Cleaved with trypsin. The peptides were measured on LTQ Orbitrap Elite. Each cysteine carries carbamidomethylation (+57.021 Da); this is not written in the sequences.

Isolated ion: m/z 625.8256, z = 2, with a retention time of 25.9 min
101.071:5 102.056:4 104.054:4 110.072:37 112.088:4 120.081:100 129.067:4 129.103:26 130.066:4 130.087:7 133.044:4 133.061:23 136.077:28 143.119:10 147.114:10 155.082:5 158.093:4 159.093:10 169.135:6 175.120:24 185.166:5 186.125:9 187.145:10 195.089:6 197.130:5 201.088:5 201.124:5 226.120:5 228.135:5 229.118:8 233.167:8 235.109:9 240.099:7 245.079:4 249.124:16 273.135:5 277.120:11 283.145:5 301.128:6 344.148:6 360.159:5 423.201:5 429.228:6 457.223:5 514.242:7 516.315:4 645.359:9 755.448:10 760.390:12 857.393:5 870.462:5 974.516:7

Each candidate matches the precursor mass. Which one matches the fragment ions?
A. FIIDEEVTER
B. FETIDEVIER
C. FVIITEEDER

Choice B (FETIDEVIER).

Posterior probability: 99%
Peaks accounted for: 175.12 y(1), 516.32 y(4), 645.36 y(5), 760.39 y(6), 974.52 y(8), 277.12 b(2), 158.09 y(1)-NH3, 360.16 b(3)-H2O, 249.12 a(2), 344.15 int DEV, 102.06 imm. E, 112.09 imm. R-NH3, 120.08 imm. F